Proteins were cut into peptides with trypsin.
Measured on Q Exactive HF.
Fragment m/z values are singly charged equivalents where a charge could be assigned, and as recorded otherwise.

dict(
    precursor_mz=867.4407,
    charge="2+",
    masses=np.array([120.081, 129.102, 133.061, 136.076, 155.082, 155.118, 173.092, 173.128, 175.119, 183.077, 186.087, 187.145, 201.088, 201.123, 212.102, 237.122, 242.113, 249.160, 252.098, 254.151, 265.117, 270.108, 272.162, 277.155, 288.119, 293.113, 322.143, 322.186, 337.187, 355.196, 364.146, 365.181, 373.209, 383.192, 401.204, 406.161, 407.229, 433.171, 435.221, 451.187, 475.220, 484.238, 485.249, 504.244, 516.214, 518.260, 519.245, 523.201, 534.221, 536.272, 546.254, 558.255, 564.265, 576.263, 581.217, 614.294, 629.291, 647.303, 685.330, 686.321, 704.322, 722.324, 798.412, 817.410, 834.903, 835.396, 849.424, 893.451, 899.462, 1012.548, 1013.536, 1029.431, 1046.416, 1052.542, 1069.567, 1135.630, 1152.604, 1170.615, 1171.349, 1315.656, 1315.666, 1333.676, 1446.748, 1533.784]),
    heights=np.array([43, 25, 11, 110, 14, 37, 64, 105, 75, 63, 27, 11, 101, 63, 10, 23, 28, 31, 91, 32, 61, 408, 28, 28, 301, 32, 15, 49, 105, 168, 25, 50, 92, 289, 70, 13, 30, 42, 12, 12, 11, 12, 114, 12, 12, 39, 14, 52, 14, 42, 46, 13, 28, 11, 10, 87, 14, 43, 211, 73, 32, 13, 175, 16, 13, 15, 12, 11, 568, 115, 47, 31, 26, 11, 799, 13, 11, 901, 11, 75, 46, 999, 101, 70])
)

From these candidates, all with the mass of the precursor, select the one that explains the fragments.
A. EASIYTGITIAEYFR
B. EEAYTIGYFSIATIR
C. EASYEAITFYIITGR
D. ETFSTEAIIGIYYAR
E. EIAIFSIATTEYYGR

It's A: EASIYTGITIAEYFR. Looking at matched b and y ions, we get 17 for A, 1 for B, 6 for C, 1 for D and 1 for E.

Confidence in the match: confident, 99%
Peak assignments:
y1 175.12
y2 322.19
y3 485.25
y4 614.29
y5 685.33
y6 798.41
y7 899.46
y8 1012.55
y9 1069.57
y10 1170.62
y11 1333.68
y12 1446.75
y13 1533.78
b2 201.09
b3 288.12
b4 401.20
b5 564.27
y9-NH3 1052.54
y10-H2O 1152.60
y11-H2O 1315.67
b2-H2O 183.08
b3-H2O 270.11
b4-H2O 383.19
b5-H2O 546.25
b6-H2O 647.30
b7-H2O 704.32
b8-H2O 817.41
a2 173.09
a4 373.21
a5 536.27
internal-SI-CO 173.13
internal-SI 201.12
internal-YT-CO 237.12
internal-IY-CO 249.16
internal-ASI-H2O 254.15
internal-YT 265.12
internal-ASI 272.16
internal-IY 277.16
internal-EY 293.11
internal-ASIY 435.22
immonium F 120.08
immonium Y 136.08